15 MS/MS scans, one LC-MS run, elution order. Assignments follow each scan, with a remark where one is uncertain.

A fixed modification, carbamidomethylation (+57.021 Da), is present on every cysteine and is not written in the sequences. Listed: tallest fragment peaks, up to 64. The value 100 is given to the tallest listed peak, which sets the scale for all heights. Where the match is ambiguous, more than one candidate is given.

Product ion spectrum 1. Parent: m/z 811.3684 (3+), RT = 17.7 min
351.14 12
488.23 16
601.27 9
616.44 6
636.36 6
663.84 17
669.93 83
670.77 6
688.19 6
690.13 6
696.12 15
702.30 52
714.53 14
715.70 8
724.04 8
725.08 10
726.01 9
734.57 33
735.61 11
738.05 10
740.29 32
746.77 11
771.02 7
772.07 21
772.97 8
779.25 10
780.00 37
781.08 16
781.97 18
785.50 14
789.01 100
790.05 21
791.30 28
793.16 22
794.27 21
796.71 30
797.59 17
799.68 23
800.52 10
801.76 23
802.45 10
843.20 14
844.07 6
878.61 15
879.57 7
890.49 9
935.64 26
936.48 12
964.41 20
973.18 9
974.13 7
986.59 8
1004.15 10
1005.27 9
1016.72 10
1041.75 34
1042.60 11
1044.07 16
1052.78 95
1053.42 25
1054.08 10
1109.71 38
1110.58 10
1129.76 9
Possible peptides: {"TLNPHNASEPTQDDTSTLSPER + a sodium ion in place of a proton (+21.982 Da) (site open)": "90%"}
Precursor neutral mass: 2431.083 Da
Explained peaks:
488.23 → y4
601.27 → y5
669.93 → y18 3+
702.30 → y6
714.53 → b13 2+
724.04 → y13 2+
740.29 → y20 3+
789.01 → y7
790.05 → y7 isotope
799.68 → y14 2+
843.20 → y15 2+
878.61 → y16 2+
890.49 → y8
935.64 → y17 2+
973.18 → b18 2+
1004.15 → y18 2+
1016.72 → b19 2+
1052.78 → y19 2+
1109.71 → y20 2+
1129.76 → b21 2+

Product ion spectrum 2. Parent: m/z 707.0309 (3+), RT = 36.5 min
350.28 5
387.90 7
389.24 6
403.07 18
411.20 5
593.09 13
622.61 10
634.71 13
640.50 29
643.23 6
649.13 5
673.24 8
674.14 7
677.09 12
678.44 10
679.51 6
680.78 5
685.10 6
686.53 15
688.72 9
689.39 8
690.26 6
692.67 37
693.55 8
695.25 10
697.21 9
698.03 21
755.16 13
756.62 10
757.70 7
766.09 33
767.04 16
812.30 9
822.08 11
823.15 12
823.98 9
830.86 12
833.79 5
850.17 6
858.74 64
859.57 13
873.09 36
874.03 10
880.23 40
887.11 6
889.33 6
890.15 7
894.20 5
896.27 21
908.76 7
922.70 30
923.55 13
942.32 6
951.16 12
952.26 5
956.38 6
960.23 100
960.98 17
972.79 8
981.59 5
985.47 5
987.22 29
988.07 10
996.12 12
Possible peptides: {"TVCVEPGSNRLPEALVVEK + a sodium ion in place of a proton (+21.982 Da) (site open)": "90%"}
Precursor neutral mass: 2118.071 Da
Explained peaks:
640.50 → y6-H2O or y17 3+
766.09 → y14 2+
812.30 → b8-H2O
830.86 → y15 2+
873.09 → b16 2+
880.23 → y16 2+
922.70 → b17 2+
951.16 → y17-H2O 2+
960.23 → y17 2+
987.22 → b18 2+

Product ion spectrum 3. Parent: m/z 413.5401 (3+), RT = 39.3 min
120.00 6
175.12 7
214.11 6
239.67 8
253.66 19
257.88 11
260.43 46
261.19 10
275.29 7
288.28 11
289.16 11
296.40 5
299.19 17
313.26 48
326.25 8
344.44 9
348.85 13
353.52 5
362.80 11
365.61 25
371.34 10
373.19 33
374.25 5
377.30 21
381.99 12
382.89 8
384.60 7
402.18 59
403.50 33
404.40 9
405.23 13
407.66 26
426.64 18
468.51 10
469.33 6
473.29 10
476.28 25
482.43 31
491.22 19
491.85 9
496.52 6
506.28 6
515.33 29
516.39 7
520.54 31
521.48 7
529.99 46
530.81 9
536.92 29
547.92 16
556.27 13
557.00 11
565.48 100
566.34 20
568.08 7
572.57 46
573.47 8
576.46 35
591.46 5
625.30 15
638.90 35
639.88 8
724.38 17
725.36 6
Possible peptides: {"SGIEAEVINLR, carrying a calcium ion in place of two protons (+37.947 Da) at an undetermined site": "90%"}
Precursor neutral mass: 1237.598 Da
Explained peaks:
175.12 → y1
239.67 → b5-H2O 2+
288.28 → y2
313.26 → b6 2+
362.80 → b7 2+
402.18 → y3
476.28 → b9 2+
491.22 → y8 2+
515.33 → y4
516.39 → y4 isotope
547.92 → y9 2+
576.46 → y10 2+
625.30 → b6
724.38 → b7
725.36 → b7 isotope

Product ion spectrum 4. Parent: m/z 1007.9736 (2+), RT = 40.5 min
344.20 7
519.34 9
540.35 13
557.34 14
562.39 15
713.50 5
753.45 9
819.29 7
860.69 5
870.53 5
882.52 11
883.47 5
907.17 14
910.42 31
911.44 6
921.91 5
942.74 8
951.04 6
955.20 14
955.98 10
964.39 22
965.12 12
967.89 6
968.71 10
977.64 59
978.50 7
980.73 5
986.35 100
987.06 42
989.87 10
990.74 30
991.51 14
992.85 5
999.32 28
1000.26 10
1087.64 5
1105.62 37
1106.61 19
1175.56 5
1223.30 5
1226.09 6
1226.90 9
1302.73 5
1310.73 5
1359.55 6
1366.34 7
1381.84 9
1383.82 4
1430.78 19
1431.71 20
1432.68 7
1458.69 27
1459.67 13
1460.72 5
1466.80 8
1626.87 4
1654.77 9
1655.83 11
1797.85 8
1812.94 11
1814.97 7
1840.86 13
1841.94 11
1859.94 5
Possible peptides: {"MAGQTGAAAETYQGVPVWR + a sodium ion in place of a proton (+21.982 Da) (site open)": "40%"}
Precursor neutral mass: 2013.933 Da
Explained peaks:
344.20 → y2-NH3
540.35 → y4-NH3
557.34 → y4
713.50 → y6
907.17 → y17 2+
910.42 → b10
911.44 → b10 isotope
942.74 → y18 2+
999.32 → precursor-H2O 2+
1087.64 → y9-H2O
1105.62 → y9
1106.61 → y9 isotope
1302.73 → b13
1310.73 → y11-NH3
1359.55 → b14
1458.69 → b15
1459.67 → b15 isotope
1626.87 → a17
1654.77 → b17
1655.83 → b17 isotope
1812.94 → y17
1840.86 → b18
1841.94 → b18 isotope

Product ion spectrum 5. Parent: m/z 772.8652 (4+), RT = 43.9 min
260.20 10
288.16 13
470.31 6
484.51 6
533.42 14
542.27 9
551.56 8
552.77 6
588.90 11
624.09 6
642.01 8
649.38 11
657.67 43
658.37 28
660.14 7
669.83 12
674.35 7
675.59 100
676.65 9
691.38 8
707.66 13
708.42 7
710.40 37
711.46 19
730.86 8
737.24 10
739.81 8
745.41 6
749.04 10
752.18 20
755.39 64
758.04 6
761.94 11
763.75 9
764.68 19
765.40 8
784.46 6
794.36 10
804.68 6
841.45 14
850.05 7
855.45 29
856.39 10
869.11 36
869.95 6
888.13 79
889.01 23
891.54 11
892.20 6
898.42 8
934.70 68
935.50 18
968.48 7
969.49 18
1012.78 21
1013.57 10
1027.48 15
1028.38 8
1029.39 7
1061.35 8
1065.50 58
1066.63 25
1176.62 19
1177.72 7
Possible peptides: {"TWEYQHTRPDPRPFPDPPVN(+0.98)DYFGR": "70%"}
Precursor neutral mass: 3087.432 Da
Explained peaks:
260.20 → a2
288.16 → b2
533.42 → y9 2+
542.27 → y4
657.67 → b10 2+ or y5
675.59 → b16 3+
691.38 → b5-NH3
749.04 → y19 3+
755.39 → y6-NH3
784.46 → b12 2+
888.13 → y15 2+
891.54 → y22 3+
934.70 → y23 3+
968.48 → y8
1012.78 → b16 2+
1061.35 → b17 2+
1065.50 → y9
1066.63 → y9 isotope

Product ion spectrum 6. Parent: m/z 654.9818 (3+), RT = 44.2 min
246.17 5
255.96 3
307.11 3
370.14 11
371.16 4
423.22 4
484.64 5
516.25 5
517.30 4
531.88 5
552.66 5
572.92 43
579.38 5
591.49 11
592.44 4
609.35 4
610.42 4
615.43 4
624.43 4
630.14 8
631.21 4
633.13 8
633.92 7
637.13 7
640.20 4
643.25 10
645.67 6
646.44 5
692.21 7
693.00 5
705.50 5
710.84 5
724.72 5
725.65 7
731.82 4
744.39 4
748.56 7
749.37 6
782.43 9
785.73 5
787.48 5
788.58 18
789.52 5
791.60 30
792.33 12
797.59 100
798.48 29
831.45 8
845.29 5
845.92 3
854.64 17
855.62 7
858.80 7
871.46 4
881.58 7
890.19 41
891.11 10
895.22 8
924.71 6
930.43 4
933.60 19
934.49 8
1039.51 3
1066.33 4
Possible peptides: {"PSANPLSDAAAHSEVFGHR": "99%"}
Monoisotopic mass: 1961.9344 Da
Mass error: -5.5 ppm
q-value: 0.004
Precursor neutral mass: 1961.924 Da
Order not shown by the fragments: P5-D8, A11-H12, F16-H18
Explained peaks:
370.14 → b4
371.16 → b4 isotope
516.25 → y4
591.49 → y11 2+
610.42 → b13 2+
615.43 → y5
744.39 → y6
782.43 → b8
788.58 → y15-H2O 2+
797.59 → y15 2+
831.45 → y7
854.64 → y16 2+
890.19 → y17 2+
895.22 → b18 2+
933.60 → y18 2+
1039.51 → y9

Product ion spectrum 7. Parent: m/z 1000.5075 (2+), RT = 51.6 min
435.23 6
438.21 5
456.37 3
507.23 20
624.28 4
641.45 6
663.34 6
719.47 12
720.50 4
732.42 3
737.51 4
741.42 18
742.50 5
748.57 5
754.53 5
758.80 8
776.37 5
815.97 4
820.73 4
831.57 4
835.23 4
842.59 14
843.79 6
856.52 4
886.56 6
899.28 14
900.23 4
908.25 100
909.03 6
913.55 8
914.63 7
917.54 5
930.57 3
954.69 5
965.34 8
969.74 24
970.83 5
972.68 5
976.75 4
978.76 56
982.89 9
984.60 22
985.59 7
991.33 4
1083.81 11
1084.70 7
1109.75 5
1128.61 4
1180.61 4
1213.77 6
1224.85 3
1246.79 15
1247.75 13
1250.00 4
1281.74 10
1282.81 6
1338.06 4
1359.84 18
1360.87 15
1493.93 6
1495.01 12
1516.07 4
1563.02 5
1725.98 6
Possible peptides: unidentified
Precursor neutral mass: 1999.000 Da

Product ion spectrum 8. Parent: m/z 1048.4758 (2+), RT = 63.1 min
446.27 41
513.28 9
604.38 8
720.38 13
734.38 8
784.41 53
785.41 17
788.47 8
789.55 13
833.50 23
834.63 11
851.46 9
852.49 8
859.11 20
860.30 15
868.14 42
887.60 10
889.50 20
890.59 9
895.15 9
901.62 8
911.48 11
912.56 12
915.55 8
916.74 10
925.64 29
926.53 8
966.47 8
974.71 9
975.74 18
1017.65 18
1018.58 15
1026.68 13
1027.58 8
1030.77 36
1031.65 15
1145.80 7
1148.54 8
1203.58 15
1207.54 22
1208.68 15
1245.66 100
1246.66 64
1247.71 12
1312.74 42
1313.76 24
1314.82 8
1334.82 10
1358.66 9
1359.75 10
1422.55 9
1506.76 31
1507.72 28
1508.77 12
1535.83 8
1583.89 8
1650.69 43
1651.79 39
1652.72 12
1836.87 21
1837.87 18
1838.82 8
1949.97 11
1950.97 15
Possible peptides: {"FVDEVGDMYETNIDSVLK, carrying a sodium ion in place of a proton (+21.982 Da) at an undetermined site": "90%"}
Precursor neutral mass: 2094.937 Da
Explained peaks:
446.27 → y4
784.41 → b7
785.41 → b7 isotope
788.47 → y7
859.11 → y15-H2O 2+
868.14 → y15 2+
889.50 → y8
890.59 → y8 isotope
915.55 → b8
925.64 → y16 2+
1018.58 → y9
1207.54 → b10
1208.68 → b10 isotope
1312.74 → y11
1313.76 → y11 isotope
1422.55 → b12
1506.76 → y13
1507.72 → y13 isotope
1535.83 → b13
1650.69 → b14
1651.79 → b14 isotope
1836.87 → b16
1837.87 → b16 isotope
1949.97 → b17
1950.97 → b17 isotope

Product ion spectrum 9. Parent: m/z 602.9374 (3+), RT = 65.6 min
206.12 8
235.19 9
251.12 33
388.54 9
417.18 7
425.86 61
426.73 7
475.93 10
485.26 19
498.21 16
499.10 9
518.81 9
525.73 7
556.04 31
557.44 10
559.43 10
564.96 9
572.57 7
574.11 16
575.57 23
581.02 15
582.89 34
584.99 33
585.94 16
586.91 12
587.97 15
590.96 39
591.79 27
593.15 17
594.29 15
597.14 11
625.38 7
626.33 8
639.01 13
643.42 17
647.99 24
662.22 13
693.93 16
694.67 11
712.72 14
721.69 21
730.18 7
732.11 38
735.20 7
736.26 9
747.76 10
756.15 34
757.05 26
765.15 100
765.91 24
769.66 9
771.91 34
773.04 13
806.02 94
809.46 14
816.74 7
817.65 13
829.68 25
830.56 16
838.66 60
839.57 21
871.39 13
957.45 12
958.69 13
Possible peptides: no confident match
Precursor neutral mass: 1805.790 Da

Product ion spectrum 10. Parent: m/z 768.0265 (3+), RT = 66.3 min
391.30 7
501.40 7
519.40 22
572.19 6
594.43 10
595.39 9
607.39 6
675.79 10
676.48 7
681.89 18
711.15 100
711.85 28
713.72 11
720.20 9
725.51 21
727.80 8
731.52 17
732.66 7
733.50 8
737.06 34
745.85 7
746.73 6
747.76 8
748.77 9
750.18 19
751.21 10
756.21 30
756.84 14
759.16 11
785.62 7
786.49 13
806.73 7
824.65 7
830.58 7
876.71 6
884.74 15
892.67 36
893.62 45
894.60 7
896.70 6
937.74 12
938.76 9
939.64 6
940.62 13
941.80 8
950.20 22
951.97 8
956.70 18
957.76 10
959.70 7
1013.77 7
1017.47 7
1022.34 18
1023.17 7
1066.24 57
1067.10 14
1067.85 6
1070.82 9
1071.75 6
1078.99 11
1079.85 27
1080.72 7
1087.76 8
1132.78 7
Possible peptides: {"SGDGSIAEM(+15.99)LQSLEVPDKPFK and a potassium ion in place of a proton (+37.956 Da), position not fixed by the fragments": "40%"}
Precursor neutral mass: 2301.058 Da
Explained peaks:
391.30 → y3
501.40 → y4-H2O
519.40 → y4
681.89 → y18 3+
720.20 → y19 3+
727.80 → b14-H2O 2+
731.52 → y6
732.66 → y6 isotope
737.06 → b14 2+
786.49 → b15 2+
830.58 → y7
892.67 → b17 2+
893.62 → y15 2+
950.20 → y16 2+
956.70 → b18 2+
959.70 → y8
1022.34 → y18 2+
1079.85 → y19 2+

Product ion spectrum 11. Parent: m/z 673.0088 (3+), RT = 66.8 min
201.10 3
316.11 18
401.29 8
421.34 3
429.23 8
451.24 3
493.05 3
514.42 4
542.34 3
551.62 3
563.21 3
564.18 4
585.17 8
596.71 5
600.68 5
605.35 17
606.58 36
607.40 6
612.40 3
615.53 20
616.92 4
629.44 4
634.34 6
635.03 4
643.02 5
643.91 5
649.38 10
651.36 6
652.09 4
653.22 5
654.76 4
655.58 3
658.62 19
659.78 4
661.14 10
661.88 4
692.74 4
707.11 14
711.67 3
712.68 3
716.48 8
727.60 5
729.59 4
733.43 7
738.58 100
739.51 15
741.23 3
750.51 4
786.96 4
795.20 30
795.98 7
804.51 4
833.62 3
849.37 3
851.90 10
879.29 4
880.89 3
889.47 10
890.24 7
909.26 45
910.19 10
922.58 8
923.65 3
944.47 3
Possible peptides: unknown
Precursor neutral mass: 2016.005 Da

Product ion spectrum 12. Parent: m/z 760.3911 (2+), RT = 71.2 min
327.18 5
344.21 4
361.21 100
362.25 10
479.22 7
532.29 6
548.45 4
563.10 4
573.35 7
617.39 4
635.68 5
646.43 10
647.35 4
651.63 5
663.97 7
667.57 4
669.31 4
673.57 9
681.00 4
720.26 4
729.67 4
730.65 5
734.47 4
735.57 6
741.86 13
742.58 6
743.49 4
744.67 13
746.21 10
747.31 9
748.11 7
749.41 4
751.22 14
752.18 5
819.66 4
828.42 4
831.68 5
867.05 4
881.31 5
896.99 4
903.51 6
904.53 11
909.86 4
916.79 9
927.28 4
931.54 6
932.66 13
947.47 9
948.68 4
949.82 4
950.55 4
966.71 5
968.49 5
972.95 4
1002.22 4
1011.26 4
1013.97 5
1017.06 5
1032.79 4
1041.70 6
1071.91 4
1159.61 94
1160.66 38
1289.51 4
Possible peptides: unassigned
Precursor neutral mass: 1518.768 Da

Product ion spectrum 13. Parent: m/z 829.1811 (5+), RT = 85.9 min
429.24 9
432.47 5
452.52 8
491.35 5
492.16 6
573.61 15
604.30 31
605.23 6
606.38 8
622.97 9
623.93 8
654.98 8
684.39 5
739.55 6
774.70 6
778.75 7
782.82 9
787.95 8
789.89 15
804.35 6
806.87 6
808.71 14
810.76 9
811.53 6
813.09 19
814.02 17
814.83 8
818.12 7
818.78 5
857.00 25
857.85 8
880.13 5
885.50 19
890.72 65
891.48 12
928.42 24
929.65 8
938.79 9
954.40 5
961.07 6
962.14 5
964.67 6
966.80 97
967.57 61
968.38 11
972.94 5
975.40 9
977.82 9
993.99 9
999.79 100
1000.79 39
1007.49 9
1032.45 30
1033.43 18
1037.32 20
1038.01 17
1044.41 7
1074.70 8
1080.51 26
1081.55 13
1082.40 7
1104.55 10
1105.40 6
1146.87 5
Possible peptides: {"CCAVLPMAELVDLTMALCFHLHLHPQETDQCDTSK with an M+1 precursor": "80%"}
Precursor neutral mass: 4140.869 Da (M+1 peak)
Explained peaks:
491.35 → b4
604.30 → b5
605.23 → b5 isotope
606.38 → y10 2+
654.98 → y11 2+
857.00 → y21 3+
890.72 → y22 3+
928.42 → y23 3+
954.40 → y8
966.80 → y24 3+
977.82 → b25 3+
999.79 → y25 3+
1032.45 → b9
1033.43 → b9 isotope
1037.32 → y26 3+
1080.51 → y27 3+

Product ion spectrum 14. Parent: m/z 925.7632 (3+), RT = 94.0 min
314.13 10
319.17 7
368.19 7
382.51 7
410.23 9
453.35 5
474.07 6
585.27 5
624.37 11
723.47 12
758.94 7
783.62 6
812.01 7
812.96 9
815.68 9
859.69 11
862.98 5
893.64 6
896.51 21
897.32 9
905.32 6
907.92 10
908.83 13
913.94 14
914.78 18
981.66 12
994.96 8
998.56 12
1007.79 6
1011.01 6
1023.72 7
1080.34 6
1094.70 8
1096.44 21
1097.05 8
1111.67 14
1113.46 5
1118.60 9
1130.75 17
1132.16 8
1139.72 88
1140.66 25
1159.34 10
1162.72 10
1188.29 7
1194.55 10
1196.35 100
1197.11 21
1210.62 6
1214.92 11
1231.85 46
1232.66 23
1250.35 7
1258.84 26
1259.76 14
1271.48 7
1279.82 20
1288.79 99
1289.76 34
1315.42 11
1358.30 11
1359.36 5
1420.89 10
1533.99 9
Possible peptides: {"AQNALSASAEILTQEGMEEFVEELK, carrying a potassium ion in place of a proton (+37.956 Da) at an undetermined site": "40%"}
Precursor neutral mass: 2774.268 Da
Explained peaks:
314.13 → b3
368.19 → b4-NH3
585.27 → b6
783.62 → b15 2+
812.01 → b16 2+
893.64 → y7
981.66 → y16 2+
1094.70 → b11
1096.44 → y19 2+
1130.75 → y20-H2O 2+
1139.72 → y20 2+
1196.35 → y21 2+
1210.62 → y10
1231.85 → y22 2+
1258.84 → b23 2+
1279.82 → y23-H2O 2+
1288.79 → y23 2+
1315.42 → b24 2+

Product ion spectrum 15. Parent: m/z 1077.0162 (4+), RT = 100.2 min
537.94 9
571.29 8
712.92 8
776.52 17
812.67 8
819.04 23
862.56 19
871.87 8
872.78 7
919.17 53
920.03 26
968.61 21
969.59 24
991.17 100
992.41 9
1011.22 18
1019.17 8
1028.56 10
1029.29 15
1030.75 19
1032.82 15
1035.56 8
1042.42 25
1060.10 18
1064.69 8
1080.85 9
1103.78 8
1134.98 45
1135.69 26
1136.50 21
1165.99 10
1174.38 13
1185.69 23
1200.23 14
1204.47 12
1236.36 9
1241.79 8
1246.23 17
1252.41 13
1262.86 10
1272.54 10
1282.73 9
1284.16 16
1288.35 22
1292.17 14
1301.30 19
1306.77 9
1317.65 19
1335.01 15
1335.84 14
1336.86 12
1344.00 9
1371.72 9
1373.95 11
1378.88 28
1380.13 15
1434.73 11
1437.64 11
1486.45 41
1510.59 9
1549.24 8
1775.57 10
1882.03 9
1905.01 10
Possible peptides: {"DVN(+0.98)GALGCLYGTLPDVDEFGQFVISPDVVNSFHQFGYVK": "75%"}
Precursor neutral mass: 4304.036 Da
Explained peaks:
571.29 → b6
712.92 → y12 2+
819.04 → y14 2+
862.56 → y15 2+
919.17 → y16 2+
968.61 → y17 2+
991.17 → y26 3+
1064.69 → b10
1134.98 → y20 2+
1135.69 → y30 3+
1185.69 → b22 2+
1204.47 → b12-H2O
1272.54 → y22 2+
1282.73 → b24-H2O 2+
1317.65 → b13-H2O
1335.01 → b25 2+
1437.64 → y25 2+

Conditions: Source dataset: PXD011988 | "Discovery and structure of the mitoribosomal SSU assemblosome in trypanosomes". organism=Trypanosoma brucei brucei TREU927. Reduction (TCEP), alkylation (iodoacetamide), Lys-C and trypsin digestion, Sep-Pak tC18 cleanup; LC-MS/MS on LTQ Orbitrap Elite, 120,000 resolution MS1, ion trap fragmentation. The sample: strain: TREU927; material: affinity-purified mitoribosomal small subunit assembly intermediate. Protein digestion was performed with trypsin. Spectra were acquired on LTQ Orbitrap Elite. Expect fragment mass errors of up to 0.5 m/z.